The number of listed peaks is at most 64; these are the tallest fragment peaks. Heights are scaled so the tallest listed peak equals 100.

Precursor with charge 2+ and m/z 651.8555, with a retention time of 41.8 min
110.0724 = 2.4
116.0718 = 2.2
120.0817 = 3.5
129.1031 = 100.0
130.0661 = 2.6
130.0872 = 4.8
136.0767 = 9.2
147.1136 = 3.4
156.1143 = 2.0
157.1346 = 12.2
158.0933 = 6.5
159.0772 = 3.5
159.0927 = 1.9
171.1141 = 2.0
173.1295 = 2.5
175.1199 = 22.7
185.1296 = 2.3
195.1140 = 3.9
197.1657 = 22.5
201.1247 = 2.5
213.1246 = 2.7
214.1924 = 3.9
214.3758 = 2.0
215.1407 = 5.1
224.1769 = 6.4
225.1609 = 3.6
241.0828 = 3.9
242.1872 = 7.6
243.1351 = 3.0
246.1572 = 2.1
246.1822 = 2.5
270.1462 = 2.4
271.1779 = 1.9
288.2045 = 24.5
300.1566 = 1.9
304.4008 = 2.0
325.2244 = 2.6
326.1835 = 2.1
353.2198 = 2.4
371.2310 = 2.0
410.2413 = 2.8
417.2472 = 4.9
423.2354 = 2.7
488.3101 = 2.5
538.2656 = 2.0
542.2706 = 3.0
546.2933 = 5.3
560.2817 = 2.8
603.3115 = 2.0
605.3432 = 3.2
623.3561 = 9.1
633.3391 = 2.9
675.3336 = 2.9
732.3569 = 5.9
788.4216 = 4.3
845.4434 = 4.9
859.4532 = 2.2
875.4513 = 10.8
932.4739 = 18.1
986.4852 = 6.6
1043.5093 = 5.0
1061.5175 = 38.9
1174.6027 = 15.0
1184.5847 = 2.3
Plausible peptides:
1) KLEKEEEEIR | 99%
Modifications: none | Elemental formula: C55H95N15O21 | Mass error: +10.5 ppm | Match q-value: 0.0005 | Source protein: Nucleoplasmin-2 (NPM2, Q86SE8) | Organism: Homo sapiens
Interpreted peaks: {"y1-NH3+": 158.0933, "y1+": 175.1199, "a2+": 214.1924, "b2-H2O+": 224.1769, "b2-NH3+": 225.1609, "b2+": 242.1872, "y2-NH3+": 271.1779, "y2+": 288.2045, "b3-H2O+": 353.2198, "b3+": 371.2310, "y3+": 417.2472, "y4+": 546.2933, "y5+": 675.3336, "y7+": 932.4739, "y8-H2O+": 1043.5093, "y8+": 1061.5175, "y9+": 1174.6027}

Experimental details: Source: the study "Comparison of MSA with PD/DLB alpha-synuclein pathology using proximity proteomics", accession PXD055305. The sample comes from Homo sapiens. The study compares alpha-synuclein interactomes in post-mortem brain from multiple system atrophy and Parkinson's disease/dementia with Lewy bodies. It uses in-situ proximity labelling (biotinylation by antibody recognition, BAR) with antibodies against phosphorylated serine 129 alpha-synuclein (aggregates) or total alpha-synuclein, plus an antibody-omission control, on pooled forebrain (caudate/putamen) and midbrain sections. Sample details: material: post-mortem brain sections (striatum and midbrain, pooled); extract: streptavidin bead capture of BAR-biotinylated proteins. Proteins were digested with trypsin. Mass spectrometer Orbitrap Fusion, fragmentation HCD.